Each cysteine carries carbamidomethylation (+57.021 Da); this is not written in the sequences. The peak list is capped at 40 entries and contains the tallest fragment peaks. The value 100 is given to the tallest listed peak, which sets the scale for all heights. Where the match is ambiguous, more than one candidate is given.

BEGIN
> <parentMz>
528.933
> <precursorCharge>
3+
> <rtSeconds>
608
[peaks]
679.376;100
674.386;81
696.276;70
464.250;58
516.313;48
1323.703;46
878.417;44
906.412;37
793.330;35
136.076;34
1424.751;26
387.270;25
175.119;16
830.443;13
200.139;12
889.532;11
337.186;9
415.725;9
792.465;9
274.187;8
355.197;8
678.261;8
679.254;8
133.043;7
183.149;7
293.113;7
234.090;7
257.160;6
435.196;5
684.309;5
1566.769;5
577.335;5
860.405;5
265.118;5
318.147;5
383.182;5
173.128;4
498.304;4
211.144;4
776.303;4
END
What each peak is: 175.119 is y1 +R, 274.187 is y2 +V, 387.270 is y3 +I, 516.313 is y4 +E, 679.376 is y5 +Y, 792.465 is y6 +L, 1323.703 is y10, 1424.751 is y11 +T, 696.276 is b5, 793.330 is b6 +P, 906.412 is b7 +L, 257.160 is y2-NH3, 498.304 is y4-H2O, 678.261 is b5-H2O, 679.254 is b5-NH3, 776.303 is b6-NH3, 133.043 is a1, 234.090 is a2, 878.417 is a7, 183.149 is PL-CO internal, 211.144 is PL internal, 265.118 is TY internal, 293.113 is YE internal, 435.196 is YRD internal, 136.076 is Y immonium
Call: CTYRDPLYEIVR
Estimated probability: 99%
Modifications: only the fixed ones | Matched intensity: 71% | Backbone bonds with an ion: 9 of 11 | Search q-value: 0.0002

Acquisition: Recorded for this sample: material: cells. Cleavage enzyme: trypsin. What were the spectra measured on? Orbitrap Fusion Lumos.